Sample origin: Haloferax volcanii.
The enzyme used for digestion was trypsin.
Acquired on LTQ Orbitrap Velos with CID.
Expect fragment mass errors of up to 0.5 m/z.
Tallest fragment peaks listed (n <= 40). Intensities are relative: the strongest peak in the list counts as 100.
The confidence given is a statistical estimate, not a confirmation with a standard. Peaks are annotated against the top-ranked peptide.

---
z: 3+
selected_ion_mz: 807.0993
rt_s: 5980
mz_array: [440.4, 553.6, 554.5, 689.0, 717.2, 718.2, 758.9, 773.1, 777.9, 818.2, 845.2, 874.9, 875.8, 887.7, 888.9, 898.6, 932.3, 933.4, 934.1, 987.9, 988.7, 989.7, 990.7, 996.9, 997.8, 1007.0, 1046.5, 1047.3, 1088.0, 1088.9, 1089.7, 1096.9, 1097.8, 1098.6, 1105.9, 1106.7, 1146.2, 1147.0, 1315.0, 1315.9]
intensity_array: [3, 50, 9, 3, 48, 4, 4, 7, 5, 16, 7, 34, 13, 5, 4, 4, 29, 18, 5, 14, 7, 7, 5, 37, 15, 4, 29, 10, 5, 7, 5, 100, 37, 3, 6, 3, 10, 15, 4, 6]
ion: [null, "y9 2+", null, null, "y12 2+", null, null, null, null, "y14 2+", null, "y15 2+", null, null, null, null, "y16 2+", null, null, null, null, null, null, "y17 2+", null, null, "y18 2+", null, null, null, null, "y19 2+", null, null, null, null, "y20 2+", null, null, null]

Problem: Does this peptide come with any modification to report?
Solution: Negative.

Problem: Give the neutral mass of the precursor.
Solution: 2418.276 Da, where the mass equals 3 times (m/z − 1.00728).

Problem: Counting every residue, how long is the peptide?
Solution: 21 amino acid residues.

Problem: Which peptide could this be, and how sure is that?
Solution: KVTVEDLSDVLDVPRSTVQYR (0.99)

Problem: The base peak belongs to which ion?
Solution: The annotation at m/z 1096.9 is y19 2+, which stands for the last 19 residues (TVEDLSDVLDVPRSTVQYR), charge 2+.

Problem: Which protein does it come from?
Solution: Helix-turn-helix domain-containing protein (JK351_18535, A0A8T5C8S0), residues 202 to 222 (other genes whose proteins hold it: 1).

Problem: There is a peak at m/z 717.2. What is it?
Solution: At m/z 717.2: y12 2+, corresponding to the last 12 residues (VLDVPRSTVQYR), charge 2+.